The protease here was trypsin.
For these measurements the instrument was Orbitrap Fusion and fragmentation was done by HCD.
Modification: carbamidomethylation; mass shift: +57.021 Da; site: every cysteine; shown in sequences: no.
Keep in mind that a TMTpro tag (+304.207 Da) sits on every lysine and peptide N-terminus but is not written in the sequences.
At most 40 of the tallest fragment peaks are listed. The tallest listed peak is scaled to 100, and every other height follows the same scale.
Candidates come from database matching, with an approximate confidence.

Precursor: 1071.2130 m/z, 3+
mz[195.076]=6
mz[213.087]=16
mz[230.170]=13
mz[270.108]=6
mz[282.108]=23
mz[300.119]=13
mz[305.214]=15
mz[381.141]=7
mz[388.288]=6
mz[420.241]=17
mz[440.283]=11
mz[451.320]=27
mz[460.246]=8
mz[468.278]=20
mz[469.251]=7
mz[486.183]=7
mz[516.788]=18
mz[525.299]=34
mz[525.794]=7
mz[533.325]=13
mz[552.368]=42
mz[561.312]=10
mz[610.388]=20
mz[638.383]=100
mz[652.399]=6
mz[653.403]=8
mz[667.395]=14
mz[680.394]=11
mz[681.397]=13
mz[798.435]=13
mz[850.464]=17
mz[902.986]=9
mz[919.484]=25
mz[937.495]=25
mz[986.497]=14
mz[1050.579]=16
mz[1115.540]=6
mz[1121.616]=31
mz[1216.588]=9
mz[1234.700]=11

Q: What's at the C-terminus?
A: Lysine [K].

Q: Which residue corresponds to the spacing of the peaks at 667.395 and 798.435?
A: gap=131.040; residue=methionine (M); residue mass=131.040

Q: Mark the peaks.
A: 638.383 is b3 | 552.368 is y2 | 525.299 is b2 | 1121.616 is b8 | 451.320 is y1 | 937.495 is b6 | 919.484 is b6-H2O | 282.108 is int. PDS-H2O | 468.278 is b1 | 610.388 is a3 | 850.464 is b5 | 213.087 is int. PD | 1050.579 is b7 | 305.214 is whole tag | 986.497 is y6 | 667.395 is y3 | 798.435 is y4 | 300.119 is int. PDS | 1234.700 is b9 | 440.283 is a1 | 1216.588 is y8 | 1115.540 is y7

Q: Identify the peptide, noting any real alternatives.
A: YGLPDSLAILSEM(ox)GEVTEGMMDTK (confidence 90%)